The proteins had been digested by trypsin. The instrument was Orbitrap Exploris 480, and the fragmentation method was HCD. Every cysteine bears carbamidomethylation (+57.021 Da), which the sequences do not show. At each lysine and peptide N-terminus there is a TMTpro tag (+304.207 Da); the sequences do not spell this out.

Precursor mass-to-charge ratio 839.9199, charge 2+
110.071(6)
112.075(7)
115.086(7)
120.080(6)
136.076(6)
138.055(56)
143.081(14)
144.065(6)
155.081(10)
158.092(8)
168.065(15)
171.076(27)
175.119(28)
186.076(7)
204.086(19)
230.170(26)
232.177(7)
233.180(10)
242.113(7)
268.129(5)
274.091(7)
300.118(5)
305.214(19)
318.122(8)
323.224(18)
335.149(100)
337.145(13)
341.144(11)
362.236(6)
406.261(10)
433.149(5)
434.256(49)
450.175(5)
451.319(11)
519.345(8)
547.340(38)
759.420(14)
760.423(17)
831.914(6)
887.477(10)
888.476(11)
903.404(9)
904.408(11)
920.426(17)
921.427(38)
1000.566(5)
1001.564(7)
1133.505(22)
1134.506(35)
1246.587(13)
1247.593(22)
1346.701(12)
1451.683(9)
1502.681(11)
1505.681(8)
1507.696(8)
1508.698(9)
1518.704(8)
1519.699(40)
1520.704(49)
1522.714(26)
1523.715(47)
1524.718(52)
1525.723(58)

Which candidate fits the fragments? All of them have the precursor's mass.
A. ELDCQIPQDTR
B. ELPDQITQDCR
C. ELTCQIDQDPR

B. Matching the b and y ions to the spectrum gives 3 for A, 9 for B and 3 for C.

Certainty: secure, 99%
Peak assignments:
335.149 → y2
434.256 → b1
547.340 → b2
175.119 → y1
305.214 → tag ion
920.426 → y7
759.420 → b4
341.144 → int(PDQ)
888.476 → b5 13C
887.477 → b5
406.261 → a1
903.404 → y7-NH3
519.345 → a2
158.092 → y1-NH3
318.122 → y2-NH3
450.175 → y3
433.149 → y3-NH3
1000.566 → b6